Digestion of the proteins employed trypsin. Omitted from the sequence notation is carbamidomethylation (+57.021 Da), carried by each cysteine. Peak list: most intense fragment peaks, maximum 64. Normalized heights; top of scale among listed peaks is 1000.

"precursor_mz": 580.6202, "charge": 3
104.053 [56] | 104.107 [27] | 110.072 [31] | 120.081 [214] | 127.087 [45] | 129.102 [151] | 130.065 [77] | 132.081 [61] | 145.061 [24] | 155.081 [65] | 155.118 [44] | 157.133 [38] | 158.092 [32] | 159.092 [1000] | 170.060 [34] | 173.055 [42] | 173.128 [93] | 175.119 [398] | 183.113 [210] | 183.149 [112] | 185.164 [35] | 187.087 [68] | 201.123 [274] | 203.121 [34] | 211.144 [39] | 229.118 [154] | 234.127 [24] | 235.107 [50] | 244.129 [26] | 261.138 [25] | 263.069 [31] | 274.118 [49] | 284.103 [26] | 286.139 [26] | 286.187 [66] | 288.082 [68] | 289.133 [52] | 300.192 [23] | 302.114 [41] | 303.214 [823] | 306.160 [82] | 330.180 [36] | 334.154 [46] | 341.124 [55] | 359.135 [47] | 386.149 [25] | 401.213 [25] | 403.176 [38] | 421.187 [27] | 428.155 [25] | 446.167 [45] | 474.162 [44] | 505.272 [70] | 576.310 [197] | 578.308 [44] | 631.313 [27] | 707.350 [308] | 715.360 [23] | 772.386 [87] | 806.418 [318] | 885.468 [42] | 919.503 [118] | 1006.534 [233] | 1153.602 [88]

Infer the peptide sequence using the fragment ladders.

Precursor at m/z 580.6202 and 3+, hence neutral mass 1738.839 Da.

From the C-terminus, the y series, with water plus one proton (19.018) as its origin:
y1 175.119: +156.101 = R
y2 303.214: +128.095 = K
y4 505.272: +202.058 = a gap (could be A + M, or D + S, in either order)
y5 576.310: +71.038 = A
y6 707.350: +131.040 = M
y7 806.418: +99.068 = V
y8 919.503: +113.085 = L/I
y9 1006.534: +87.031 = S
y10 1153.602: +147.068 = F
Step from the last y ion to MH+: 586.24 = a stretch that the mass alone does not identify

Stepping through the b ions from the N-terminus, beginning from a proton (1.007):
b2 229.118: +228.111 = a gap (could be D + L/I, or E + V, or M + P, in either order)
b3 286.139: +57.021 = G

b 286.139 plus y 1153.602 differs from the neutral mass plus two protons by 301.11 = a gap (could be D + W, in either order)

Together the steps give [gap 228.111]G[gap 301.11]FSLVMA[gap 202.058]KR, with each open stretch written as its mass. Leu and Ile weigh the same, so both are written L.

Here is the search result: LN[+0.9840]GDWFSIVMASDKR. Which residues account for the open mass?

228.111 = LN[+0.9840] (calculated 228.111)
301.11 = DW (calculated 301.106)
202.058 = SD (calculated 202.059)
Peptide mass: 1738.835 Da (calculated).

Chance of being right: 0.98
Peak annotations: 104.05 -> imm M | 120.08 -> imm F | 145.06 -> internal N[+0.9840]G-CO | 158.09 -> y1-NH3 | 159.09 -> imm W | 173.06 -> internal N[+0.9840]G | 175.12 -> y1 | 201.12 -> a2 | 229.12 -> b2 | 235.11 -> internal FS | 244.13 -> internal DK | 274.12 -> internal DW-CO | 286.14 -> b3 | 286.19 -> y2-NH3 | 288.08 -> internal N[+0.9840]GD | 300.19 -> internal SIV | 302.11 -> internal DW | 303.21 -> y2 | 306.16 -> internal WF-CO | 334.15 -> internal WF | 359.14 -> internal GDW | 401.21 -> y3-NH3 | 403.18 -> internal WFS-H2O | 421.19 -> internal WFS | 474.16 -> internal N[+0.9840]GDW | 505.27 -> y4 | 576.31 -> y5 | 707.35 -> y6 | 806.42 -> y7 | 919.50 -> y8 | 1006.53 -> y9 | 1153.60 -> y10